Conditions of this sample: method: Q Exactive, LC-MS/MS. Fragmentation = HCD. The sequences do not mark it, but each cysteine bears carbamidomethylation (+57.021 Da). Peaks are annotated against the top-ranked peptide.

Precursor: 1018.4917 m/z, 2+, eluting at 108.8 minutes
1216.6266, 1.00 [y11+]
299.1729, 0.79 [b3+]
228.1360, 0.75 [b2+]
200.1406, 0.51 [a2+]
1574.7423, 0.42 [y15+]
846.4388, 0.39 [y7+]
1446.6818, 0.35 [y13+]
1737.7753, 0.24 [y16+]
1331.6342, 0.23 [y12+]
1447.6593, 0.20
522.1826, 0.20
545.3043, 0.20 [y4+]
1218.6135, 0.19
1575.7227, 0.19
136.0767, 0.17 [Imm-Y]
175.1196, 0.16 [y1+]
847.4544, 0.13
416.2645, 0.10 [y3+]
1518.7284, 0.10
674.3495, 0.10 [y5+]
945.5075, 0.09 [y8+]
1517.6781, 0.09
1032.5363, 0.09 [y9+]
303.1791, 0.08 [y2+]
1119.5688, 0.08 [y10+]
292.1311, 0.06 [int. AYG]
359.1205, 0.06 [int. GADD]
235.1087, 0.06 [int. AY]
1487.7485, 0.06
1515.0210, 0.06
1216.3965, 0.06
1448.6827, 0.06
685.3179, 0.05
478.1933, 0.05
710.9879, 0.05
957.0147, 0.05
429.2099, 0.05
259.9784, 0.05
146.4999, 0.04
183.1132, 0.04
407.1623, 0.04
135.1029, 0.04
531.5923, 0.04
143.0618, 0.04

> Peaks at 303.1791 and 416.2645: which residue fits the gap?
For a gap of 113.0854, the match is leucine or isoleucine (L/I), with residue mass 113.0841.

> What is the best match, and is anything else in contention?
NIAYGADDPSSVTAEEIQR (almost certain, 99%)

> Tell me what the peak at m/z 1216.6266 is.
The signal at m/z 1216.6266 is annotated y11+: the last 11 residues (PSSVTAEEIQR), charge 1+.

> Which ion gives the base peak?
The peak at m/z 1216.6266 is assigned to y11+, which represents the last 11 residues (PSSVTAEEIQR), charge 1+.